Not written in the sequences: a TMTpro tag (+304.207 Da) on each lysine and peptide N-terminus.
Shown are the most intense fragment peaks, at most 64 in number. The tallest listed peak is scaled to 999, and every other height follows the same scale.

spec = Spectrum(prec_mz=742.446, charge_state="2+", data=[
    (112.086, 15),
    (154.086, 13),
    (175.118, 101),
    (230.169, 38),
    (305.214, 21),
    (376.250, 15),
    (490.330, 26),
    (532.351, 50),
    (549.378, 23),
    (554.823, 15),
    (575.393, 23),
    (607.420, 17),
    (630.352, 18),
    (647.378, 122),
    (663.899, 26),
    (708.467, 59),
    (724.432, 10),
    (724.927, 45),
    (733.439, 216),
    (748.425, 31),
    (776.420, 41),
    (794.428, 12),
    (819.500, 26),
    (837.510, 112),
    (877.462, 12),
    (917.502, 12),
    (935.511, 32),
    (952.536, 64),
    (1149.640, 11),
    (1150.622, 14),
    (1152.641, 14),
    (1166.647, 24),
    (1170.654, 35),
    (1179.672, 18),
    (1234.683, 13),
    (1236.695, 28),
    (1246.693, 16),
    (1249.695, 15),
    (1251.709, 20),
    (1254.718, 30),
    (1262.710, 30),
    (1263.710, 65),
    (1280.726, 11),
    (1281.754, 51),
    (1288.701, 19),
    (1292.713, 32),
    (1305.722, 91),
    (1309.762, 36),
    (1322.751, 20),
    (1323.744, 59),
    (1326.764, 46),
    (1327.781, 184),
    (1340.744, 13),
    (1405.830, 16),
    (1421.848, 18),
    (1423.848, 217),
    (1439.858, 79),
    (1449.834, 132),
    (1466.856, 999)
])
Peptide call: ARDETKR
Probability correct: 99%
Mods: only the fixed ones
Explained intensity: 28%
Protein match: Syntaxin-3 (Stx3, Q64704)
Position in protein: 246-252
Residues the ladder does not order: none
Fragment matches:
m/z 175.118: y(1)
m/z 607.420: y(2)
m/z 708.467: y(3)
m/z 837.510: y(4)
m/z 952.536: y(5)
m/z 554.823: y(6)^2
m/z 376.250: b(1)
m/z 532.351: b(2)
m/z 647.378: b(3)
m/z 776.420: b(4)
m/z 877.462: b(5)
m/z 1309.762: b(6)
m/z 819.500: y(4)-18
m/z 935.511: y(5)-17
m/z 630.352: b(3)-17
m/z 748.425: a(4)
m/z 733.439: precursor-18^2
m/z 112.086: immonium R-17
m/z 305.214: tag ion

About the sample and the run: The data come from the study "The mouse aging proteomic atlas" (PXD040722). Species: Mus musculus. The sample: strain: C57BL/6J; genotype: wild type; mixed in run: ages 6, 15, 24 and 30 months. The peptides come from proteins digested with trypsin. MS instrument: Orbitrap Fusion Lumos.